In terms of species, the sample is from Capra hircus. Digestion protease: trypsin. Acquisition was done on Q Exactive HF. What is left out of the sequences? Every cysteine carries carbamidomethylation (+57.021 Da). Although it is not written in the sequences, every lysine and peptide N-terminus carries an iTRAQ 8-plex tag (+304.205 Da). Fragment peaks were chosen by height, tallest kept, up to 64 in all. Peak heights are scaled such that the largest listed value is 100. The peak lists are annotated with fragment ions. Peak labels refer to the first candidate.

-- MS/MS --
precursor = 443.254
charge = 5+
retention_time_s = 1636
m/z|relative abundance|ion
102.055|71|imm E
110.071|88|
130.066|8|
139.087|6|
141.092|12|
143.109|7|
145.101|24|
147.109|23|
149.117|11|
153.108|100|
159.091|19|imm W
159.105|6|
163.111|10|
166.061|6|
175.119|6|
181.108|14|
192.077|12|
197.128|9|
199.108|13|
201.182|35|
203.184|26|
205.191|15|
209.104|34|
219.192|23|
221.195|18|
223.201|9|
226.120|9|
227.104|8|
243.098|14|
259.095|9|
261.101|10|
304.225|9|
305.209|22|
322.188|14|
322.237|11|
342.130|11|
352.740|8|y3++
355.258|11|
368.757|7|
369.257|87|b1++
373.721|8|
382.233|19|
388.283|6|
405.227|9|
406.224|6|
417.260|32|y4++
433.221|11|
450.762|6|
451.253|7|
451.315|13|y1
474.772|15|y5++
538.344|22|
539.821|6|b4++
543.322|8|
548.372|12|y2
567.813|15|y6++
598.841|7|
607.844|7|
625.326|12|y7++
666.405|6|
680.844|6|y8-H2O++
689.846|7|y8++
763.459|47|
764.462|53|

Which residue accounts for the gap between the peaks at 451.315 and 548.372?
It works out to 97.057, which fits proline (P) (residue mass 97.053).

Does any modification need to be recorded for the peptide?
No reportable modification.

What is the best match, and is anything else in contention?
#1 KPEDWDERPK	0.99

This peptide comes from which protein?
Calnexin (CANX, A0A452DM15), residues 284 to 293; number of other genes with the same peptide: 2.

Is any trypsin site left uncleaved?
Zero.

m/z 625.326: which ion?
That peak, m/z 625.326, is y7++: the last 7 residues (DWDERPK), charge 2+.